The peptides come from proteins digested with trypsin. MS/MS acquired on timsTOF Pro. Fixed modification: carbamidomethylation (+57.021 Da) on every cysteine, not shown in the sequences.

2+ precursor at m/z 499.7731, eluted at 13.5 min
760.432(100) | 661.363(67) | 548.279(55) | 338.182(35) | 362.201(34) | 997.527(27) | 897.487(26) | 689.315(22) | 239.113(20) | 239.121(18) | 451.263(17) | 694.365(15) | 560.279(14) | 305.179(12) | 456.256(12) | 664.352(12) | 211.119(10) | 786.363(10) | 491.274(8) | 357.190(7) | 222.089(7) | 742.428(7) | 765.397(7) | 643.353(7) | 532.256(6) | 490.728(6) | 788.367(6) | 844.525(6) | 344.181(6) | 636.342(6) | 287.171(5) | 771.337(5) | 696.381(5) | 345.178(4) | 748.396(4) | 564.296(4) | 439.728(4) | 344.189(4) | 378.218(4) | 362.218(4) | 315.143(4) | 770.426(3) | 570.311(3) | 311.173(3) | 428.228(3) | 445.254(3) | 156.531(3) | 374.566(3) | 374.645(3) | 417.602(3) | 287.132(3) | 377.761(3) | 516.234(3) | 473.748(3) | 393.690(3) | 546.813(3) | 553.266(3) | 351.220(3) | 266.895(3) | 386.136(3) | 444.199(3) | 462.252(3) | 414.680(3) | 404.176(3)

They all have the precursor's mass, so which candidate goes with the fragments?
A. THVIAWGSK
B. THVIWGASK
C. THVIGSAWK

Answer: B
b and y ions matched in the spectrum: 8 for A, 11 for B and 7 for C.

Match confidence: very strong
Peaks accounted for: a2 = 211.119; b2 = 239.113; y3-H2O = 287.171; y3 = 305.179; internal WGA = 315.143; b3 = 338.182; y4-H2O = 344.189; y4-NH3 = 345.178; internal IWG = 357.190; y4 = 362.201; internal IWGA = 428.228; b4 = 451.263; internal VIWG = 456.256; y5 = 548.279; y6-H2O = 643.353; y6 = 661.363; b6 = 694.365; y7-H2O = 742.428; y7 = 760.432; b7 = 765.397; y8 = 897.487